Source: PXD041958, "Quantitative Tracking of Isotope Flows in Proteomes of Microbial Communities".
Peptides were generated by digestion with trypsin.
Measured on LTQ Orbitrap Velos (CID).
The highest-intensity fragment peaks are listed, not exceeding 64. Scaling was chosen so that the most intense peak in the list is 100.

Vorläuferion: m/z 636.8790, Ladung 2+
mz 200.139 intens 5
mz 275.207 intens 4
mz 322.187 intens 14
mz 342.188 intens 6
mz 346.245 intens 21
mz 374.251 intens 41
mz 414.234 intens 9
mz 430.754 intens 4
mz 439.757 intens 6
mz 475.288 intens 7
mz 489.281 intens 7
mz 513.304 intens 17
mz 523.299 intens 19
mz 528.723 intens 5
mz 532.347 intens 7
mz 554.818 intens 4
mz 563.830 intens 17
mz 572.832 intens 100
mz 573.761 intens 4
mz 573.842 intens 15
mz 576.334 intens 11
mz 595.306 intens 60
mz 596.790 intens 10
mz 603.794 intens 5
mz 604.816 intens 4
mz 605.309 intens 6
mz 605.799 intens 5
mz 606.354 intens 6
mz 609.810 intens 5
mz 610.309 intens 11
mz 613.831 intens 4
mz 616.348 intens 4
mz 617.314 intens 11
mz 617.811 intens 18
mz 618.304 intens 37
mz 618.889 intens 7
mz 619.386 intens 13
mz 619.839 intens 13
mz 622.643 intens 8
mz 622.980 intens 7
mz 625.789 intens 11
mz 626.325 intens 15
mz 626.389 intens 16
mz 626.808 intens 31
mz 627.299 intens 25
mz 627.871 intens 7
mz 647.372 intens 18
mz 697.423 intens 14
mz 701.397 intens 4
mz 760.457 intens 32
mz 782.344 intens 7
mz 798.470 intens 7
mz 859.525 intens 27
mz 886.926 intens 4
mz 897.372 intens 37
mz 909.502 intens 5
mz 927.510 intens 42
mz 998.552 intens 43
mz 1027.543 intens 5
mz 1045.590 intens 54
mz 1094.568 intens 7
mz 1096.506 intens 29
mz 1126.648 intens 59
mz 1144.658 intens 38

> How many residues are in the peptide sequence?
12 residues long.

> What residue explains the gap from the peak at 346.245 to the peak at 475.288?
That is a gap of 129.043, so it matches glutamate (E) (residue mass 129.043).

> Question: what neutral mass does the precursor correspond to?
1271.743 Da, the result of (m/z minus 1.00728) times 2.

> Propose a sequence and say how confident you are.
KVGEVLATEAKK (99%)

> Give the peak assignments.
275.207 y2 +KK
346.245 y3 +A
475.288 y4 +E
576.334 y5 +T
647.372 y6 +A
760.457 y7 +L
859.525 y8 +V
1045.590 y10 +GE
523.299 y10(2+)
1144.658 y11 +V
572.832 y11(2+)
414.234 b4
513.304 b5 +V
626.389 b6 +L
697.423 b7 +A
798.470 b8 +T
927.510 b9 +E
998.552 b10 +A
1126.648 b11 +K
563.830 b11(2+)
909.502 b9-H2O
554.818 b11-H2O(2+)
627.871 precursor-H2O(2+)
200.139 int AK